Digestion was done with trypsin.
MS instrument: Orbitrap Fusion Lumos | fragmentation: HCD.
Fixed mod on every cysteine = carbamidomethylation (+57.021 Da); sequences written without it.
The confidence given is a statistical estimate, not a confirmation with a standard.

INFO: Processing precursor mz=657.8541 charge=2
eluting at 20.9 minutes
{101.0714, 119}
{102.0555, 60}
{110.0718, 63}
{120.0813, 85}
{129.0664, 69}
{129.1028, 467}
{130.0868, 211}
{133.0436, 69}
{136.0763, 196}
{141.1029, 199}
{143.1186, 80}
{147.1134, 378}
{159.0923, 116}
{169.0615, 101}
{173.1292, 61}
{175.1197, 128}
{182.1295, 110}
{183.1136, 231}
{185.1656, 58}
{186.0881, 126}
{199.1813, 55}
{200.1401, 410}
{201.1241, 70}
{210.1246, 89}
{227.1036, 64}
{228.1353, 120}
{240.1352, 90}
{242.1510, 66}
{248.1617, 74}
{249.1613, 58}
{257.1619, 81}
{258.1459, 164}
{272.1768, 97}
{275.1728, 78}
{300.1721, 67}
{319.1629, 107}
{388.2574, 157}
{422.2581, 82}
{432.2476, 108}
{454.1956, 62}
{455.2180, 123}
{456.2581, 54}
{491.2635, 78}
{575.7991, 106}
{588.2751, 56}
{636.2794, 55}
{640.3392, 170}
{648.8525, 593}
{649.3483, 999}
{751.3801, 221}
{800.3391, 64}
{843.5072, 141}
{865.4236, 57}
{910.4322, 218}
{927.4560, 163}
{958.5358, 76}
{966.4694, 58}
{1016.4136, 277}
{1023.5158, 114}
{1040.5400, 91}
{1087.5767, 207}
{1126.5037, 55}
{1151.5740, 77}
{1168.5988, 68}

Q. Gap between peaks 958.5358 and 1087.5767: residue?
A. The residue mass of glutamate (E) is 129.0426, which matches the gap of 129.0409.

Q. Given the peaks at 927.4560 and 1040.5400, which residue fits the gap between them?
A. The gap equals 113.0840 and corresponds to leucine or isoleucine (L/I), which has a residue mass of 113.0841.

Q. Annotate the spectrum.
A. y1 147.1134; y2 275.1728; y3 388.2574; y7 843.5072; y7²⁺ 422.2581; y8 958.5358; y9 1087.5767; b2 228.1353; b8 927.4560; b9 1040.5400; b10 1168.5988; y1-H2O 129.1028; y1-NH3 130.0868; y2-H2O 257.1619; y2-NH3 258.1459; b2-H2O 210.1246; b4-H2O 454.1956; b8-NH3 910.4322; b9-NH3 1023.5158; b10-NH3 1151.5740; b10-H2O²⁺ 575.7991; a1 101.0714; a2 200.1401; precursor-H2O²⁺ 648.8525; precursor-NH3²⁺ 649.3483; int. LQ 242.1510; int. DLRA 456.2581; Imm-E 102.0555

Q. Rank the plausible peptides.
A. QVEDLRADLQK (high, 99%)
Apparently also in the isolation window: GQCTNPYGWTK, charge 2, m/z 656.29; its peaks: b2 186.0881; y2 248.1617; y4 491.2635; y6 751.3801; y7 865.4236; y8 966.4694; y9 1126.5037